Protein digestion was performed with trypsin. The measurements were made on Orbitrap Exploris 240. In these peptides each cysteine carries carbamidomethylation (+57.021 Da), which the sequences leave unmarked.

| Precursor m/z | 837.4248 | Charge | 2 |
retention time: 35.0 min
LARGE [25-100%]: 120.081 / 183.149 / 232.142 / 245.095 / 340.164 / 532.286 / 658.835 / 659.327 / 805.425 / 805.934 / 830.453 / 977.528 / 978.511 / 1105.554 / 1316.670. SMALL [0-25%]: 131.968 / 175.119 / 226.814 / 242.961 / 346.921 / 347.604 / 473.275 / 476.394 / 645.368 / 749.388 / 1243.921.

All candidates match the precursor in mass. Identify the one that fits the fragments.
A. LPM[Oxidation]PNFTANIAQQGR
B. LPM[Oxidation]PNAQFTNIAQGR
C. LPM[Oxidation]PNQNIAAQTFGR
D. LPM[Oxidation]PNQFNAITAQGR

Answer: D
A count of matched b and y ions gives 5 for A, 5 for B, 6 for C and 9 for D.

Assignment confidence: high, 99%
Peak annotations: 120.081 -> immonium F; 175.119 -> y1; 183.149 -> a2; 232.142 -> y2; 245.095 -> int PM[Oxidation]; 340.164 -> b3-H2O; 532.286 -> y5; 645.368 -> y6; 658.835 -> y12++; 805.425 -> precursor-CH4SO++; 830.453 -> y8; 977.528 -> y9; 1105.554 -> y10; 1316.670 -> y12